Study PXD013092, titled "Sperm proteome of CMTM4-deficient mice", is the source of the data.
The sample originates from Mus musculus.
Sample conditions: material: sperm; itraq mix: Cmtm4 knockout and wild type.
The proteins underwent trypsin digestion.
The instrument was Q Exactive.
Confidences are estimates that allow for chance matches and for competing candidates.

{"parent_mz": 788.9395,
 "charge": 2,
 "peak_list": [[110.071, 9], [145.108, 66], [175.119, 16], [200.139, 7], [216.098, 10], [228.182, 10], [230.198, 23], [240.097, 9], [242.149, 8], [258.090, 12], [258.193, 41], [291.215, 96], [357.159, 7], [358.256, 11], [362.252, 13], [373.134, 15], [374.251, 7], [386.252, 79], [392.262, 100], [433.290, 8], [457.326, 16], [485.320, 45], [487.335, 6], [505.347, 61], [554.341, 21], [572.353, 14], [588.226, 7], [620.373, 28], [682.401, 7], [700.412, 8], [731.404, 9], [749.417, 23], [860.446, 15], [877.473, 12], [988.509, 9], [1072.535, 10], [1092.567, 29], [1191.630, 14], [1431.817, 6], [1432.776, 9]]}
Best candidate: (itraq4)-LQVSQQEDITK(itraq4)
P(correct): 99%
PTMs: an iTRAQ 4-plex tag on the N-terminus and an iTRAQ 4-plex tag on K11
Elemental formula: C62[13C]6H117N17[15N]2O23
Monoisotopic mass: 1575.8712 Da
Precursor error: -4.3 ppm
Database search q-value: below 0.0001
From protein: Inositol monophosphatase 1 (Impa1, O55023)
Species: Mus musculus
Observed mass: 1575.864 Da
Residues the ladder does not order: none
Peak assignments: 291.215 -> y_1, 392.262 -> y_2, 505.347 -> y_3, 620.373 -> y_4, 749.417 -> y_5, 877.473 -> y_6, 1092.567 -> y_8, 1191.630 -> y_9, 258.193 -> b_1, 386.252 -> b_2, 485.320 -> b_3, 572.353 -> b_4, 700.412 -> b_5, 1072.535 -> b_8, 374.251 -> y_2-H2O, 487.335 -> y_3-H2O, 731.404 -> y_5-H2O, 860.446 -> y_6-NH3, 988.509 -> y_7-NH3, 554.341 -> b_4-H2O, 682.401 -> b_5-H2O, 230.198 -> a_1, 358.256 -> a_2, 457.326 -> a_3, 216.098 -> SQ internal, 373.134 -> QED internal, 145.108 -> cleaved tag